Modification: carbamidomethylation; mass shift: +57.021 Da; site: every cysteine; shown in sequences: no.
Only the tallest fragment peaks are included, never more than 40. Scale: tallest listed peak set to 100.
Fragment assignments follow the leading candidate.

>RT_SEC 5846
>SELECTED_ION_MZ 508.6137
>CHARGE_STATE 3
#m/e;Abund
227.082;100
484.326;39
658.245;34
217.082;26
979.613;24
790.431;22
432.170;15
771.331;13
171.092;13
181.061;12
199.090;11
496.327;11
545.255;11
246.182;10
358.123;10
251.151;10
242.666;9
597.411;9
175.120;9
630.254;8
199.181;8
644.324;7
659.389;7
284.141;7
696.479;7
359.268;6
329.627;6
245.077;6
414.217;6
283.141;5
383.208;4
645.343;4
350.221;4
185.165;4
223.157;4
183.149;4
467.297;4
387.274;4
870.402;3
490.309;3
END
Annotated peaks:
y1+: 175.12
a2+: 217.08
y4++: 242.67
b2+: 245.08
int(PWV): 383.21
y3+: 387.27
y4-NH3+: 467.30
y4+: 484.33
y8++: 490.31
y5+: 597.41
y6+: 696.48
y8+: 979.61
Putative peptide: DEN[Deamidated]GKPWVLPIVR [0.90]
Chemical formula: C70H110N18O20 | Calculated monoisotopic mass: 1522.8144 Da | Protein: Aspartate aminotransferase (A0A8R1WID8) | Neutral mass: 1522.819 Da

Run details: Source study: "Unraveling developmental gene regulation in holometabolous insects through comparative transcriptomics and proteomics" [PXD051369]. The specimen is from Bombyx mori. Sample details: material: whole animal; time: pupa, day 3 post-pupation; stage: pupa. Protease: trypsin. Peptides were fragmented with HCD and the spectra were recorded on Orbitrap Exploris 480.